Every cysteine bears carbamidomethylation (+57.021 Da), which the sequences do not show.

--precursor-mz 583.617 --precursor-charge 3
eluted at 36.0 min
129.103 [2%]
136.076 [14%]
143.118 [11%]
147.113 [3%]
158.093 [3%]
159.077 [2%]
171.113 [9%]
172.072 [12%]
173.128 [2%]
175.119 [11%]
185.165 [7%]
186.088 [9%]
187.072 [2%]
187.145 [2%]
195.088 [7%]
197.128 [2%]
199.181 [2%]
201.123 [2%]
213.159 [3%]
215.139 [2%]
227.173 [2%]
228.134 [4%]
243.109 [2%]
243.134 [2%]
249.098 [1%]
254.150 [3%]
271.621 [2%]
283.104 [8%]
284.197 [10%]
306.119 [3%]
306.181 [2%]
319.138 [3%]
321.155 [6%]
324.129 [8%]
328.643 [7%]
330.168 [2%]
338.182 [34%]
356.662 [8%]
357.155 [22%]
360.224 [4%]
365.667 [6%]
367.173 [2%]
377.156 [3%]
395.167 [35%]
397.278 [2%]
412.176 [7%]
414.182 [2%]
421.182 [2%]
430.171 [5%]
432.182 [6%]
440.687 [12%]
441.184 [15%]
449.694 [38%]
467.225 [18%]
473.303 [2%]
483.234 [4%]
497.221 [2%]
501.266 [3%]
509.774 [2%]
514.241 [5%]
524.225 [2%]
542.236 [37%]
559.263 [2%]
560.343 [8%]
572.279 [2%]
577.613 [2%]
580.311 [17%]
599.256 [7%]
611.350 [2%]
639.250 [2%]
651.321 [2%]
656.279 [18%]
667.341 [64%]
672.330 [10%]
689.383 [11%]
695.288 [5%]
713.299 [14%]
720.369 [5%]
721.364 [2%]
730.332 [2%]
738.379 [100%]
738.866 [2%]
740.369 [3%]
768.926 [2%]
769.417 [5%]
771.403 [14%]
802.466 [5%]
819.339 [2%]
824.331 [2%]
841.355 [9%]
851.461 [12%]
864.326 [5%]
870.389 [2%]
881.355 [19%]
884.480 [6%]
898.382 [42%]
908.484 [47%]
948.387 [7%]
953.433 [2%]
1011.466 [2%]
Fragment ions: y6 = 738.379, y5 = 667.341, y8 = 908.484, b9 = 898.382, b9^2 = 449.694, b5 = 542.236, b4 = 395.167, y2 = 338.182, b7^2 = 357.155, b9-NH3 = 881.355, y3 = 467.225, b6 = 656.279, y4 = 580.311, b9-NH3^2 = 441.184, b7 = 713.299, Y immonium = 136.076, y7 = 851.461, NG internal = 172.072, b9-H2O^2 = 440.687, y1 = 175.119, GQ internal = 186.088, b8 = 841.355, b3 = 324.129, b2 = 195.088, b6^2 = 328.643, b8-H2O^2 = 412.176, y2-NH3 = 321.155, y6-H2O = 720.369, a5 = 514.241, b7-H2O = 695.288, FNG internal = 319.138, b4-H2O = 377.156, b3-H2O = 306.119, y1-NH3 = 158.093, SL internal = 201.123, LE internal = 243.134, b5^2 = 271.621, b5-H2O = 524.225, b8^2 = 421.182, GQG internal = 243.109, b8-NH3 = 824.331, SL-CO internal = 173.128, GE internal = 187.072, AS internal = 159.077, LE-CO internal = 215.139, parent-H2O^3 = 577.613, b6-NH3 = 639.250, a9 = 870.389, b10 = 1011.466, y9-H2O^2 = 509.774, SLE internal = 330.168, a4 = 367.173
Candidate: HGEAFNGQGLASLEYR [99%]
Modifications: none
Chemical formula: C76H113N23O25
Calculated mass: 1747.8278 Da
Intensity explained: 76%
Bonds covered: 14 of 15
Stretches of unproven order: H1-G2
Probably co-isolated: GILLVGNPEQK, 2+, precursor 584.34. Ions: y1 = 147.113, b2 = 171.113, b3 = 284.197, b4 = 397.278, y4 = 501.266, y6 = 672.330, y7 = 771.403, y8 = 884.480

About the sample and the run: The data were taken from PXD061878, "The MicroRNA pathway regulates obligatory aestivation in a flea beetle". The biological material was derived from Psylliodes chrysocephalus. The sample: material: whole body, adult females (pool of 4). The protease used was trypsin. The mass spectrometer used was Q Exactive, with HCD as the fragmentation method.